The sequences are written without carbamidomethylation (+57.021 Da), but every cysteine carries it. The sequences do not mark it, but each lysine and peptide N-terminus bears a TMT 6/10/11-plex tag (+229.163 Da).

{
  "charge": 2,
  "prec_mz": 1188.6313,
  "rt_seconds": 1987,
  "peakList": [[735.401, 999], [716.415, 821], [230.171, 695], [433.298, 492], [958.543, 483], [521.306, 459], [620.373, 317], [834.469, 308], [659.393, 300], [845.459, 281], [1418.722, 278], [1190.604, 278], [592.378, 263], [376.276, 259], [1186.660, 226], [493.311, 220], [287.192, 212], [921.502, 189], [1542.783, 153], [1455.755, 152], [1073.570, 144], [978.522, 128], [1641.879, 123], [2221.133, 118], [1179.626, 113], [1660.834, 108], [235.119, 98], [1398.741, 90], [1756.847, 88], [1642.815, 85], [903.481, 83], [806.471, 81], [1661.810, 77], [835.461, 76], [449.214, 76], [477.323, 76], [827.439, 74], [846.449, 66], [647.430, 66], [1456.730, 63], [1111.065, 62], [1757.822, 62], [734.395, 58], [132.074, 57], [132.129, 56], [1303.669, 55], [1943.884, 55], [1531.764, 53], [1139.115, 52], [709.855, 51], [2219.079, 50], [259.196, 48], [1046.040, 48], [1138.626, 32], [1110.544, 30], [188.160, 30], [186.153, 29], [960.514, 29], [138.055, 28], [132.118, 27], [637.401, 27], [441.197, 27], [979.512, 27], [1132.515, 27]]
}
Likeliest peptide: GPHVDVSGPDIDIEGPEGK
Reliability: 99%
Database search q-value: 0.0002
Protein match: Neuroblast differentiation-associated protein AHNAK (AHNAK, Q09666)
Protein's organism: Homo sapiens
Measured neutral mass: 2375.248 Da
Order taken from the database: P2-H3, P9-D10, P16-E17
Ion assignments:
230.171 cleaved tag
235.119 internal PH
259.196 a1
287.192 b1
376.276 y1
433.298 y2
441.197 internal PDID
449.214 internal PHVD
493.311 a3
521.306 b3
592.378 a4
620.373 b4
659.393 y4
709.855 b12^2
716.415 y5
735.401 b5
806.471 a6
834.469 b6
845.459 y6
921.502 b7
958.543 y7
960.514 b8-H2O
978.522 b8
1073.570 y8
1179.626 p-H2O^2
1186.660 y9
1190.604 b10
1398.741 y11
1418.722 b12
1455.755 y12
1542.783 y13
1660.834 b14

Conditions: Biological source: Homo sapiens. Conditions of this sample: run type: fraction series; material: synovial tissue; mixed groups: rheumatoid arthritis pools and osteoarthritis pools; extract: high pH reversed-phase peptide fraction. Enzymatic digestion was performed using trypsin. The peptide ions were fragmented by HCD; the mass spectrometer was Q Exactive.